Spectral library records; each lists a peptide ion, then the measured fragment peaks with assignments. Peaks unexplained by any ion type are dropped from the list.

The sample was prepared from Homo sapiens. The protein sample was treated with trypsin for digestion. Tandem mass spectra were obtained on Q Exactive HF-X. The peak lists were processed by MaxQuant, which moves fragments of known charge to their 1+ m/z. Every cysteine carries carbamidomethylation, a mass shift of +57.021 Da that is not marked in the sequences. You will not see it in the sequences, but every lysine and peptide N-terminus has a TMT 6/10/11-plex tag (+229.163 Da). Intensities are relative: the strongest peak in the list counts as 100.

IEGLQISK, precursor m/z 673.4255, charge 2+
{1003.599, 6} [y7], {874.557, 4} [y6], {770.461, 7} [b5], {642.402, 4} [b4], {576.392, 6} [y3], {529.319, 3} [b3], {472.293, 6} [b2], {463.307, 11} [y2],
{376.275, 23} [y1], {344.216, 5} [y4-NH3^2], {343.254, 38} [b1], {315.259, 24} [a1], {230.170, 100} [cleaved tag], {101.071, 7} [Q immonium]
Estimated confidence: 99%

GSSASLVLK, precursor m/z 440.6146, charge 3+
{831.476, 4} [b7], {732.409, 36} [b6], {714.397, 10} [b6-H2O], {704.414, 13} [a6], {619.325, 85} [b5], {601.314, 47} [b5-H2O], {591.330, 19} [a5], {588.428, 23} [y3],
{532.293, 31} [b4], {504.296, 17} [a4], {489.359, 100} [y2], {461.256, 17} [b3], {443.245, 3} [b3-H2O], {433.260, 2} [a3], {386.259, 3} [y5-NH3^2], {376.275, 94} [y1],
{374.223, 4} [b2], {230.170, 43} [cleaved tag]
Estimated confidence: 99%